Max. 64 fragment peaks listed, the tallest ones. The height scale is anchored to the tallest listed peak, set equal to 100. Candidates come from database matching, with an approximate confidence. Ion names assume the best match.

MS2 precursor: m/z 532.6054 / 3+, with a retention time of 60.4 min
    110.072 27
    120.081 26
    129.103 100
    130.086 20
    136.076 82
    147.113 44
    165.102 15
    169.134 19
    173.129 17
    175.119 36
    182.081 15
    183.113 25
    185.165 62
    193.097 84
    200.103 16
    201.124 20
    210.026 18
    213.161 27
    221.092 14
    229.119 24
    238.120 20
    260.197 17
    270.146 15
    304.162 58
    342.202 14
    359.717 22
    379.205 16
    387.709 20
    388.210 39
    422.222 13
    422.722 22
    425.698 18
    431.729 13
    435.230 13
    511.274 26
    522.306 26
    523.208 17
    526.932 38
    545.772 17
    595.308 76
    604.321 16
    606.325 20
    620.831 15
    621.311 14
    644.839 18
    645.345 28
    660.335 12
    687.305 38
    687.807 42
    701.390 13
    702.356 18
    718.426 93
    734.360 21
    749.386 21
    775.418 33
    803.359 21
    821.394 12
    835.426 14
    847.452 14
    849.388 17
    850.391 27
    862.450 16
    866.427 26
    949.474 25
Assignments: imm(H) at 110.072, imm(Y) at 136.076, y1 at 175.119, b4-H2O^2 at 238.120, y6^2 at 359.717, p-CH4SO^3 at 511.274, y4 at 522.306, p-NH3^3 at 526.932, b11-NH3^2 at 621.311, y12-CH4SO^2 at 702.356, y6 at 718.426, y12^2 at 734.360
Ranked matches: {"KYNSM[Oxidation]THPVAIYR": "90%"}
Modifications: oxidation on M5; Molecular formula: C71H110N20O20S; Precursor error: +1.1 ppm; Share of listed intensity explained: 24%; Organism: Saccharomyces cerevisiae; Observed mass: 1594.794 Da; Stretches of unproven order: Y2-H7, P8-V9, A10-Y12

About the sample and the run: The sample originates from Saccharomyces cerevisiae. Experimental condition: treatment: anti-FLAG pull-down (bait Xrn1-FLAG); extract: SDS-PAGE in-gel tryptic digest. enzyme=trypsin. MS2 spectra: HCD, acquired on Q Exactive.